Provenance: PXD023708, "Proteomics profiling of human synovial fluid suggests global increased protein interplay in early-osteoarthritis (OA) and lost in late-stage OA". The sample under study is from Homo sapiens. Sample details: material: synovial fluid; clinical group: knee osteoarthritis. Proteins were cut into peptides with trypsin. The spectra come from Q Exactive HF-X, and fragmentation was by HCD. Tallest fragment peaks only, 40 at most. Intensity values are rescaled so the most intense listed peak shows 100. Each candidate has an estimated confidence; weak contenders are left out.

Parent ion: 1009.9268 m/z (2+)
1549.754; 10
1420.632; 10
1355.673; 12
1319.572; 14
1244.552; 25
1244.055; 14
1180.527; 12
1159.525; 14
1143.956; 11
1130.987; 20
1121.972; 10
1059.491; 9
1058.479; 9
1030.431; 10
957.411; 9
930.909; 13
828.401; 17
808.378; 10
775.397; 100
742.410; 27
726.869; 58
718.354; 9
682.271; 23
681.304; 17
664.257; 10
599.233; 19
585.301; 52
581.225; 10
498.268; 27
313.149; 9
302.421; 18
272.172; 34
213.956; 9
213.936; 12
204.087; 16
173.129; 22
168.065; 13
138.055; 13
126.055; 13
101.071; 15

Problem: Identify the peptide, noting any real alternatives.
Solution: {"[-17.0265]-QEEQTTC[+57.0215]TTEGWSPEPR": 0.99}

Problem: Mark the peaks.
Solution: 585.301 -> y_5, 272.172 -> y_2, 498.268 -> y_4, 682.271 -> b_6-H2O, 599.233 -> b_5, 828.401 -> y_7, 101.071 -> immonium Q, 1319.572 -> y_11, 581.225 -> b_5-H2O

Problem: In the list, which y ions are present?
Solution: y2, y4, y5, y7 and y11.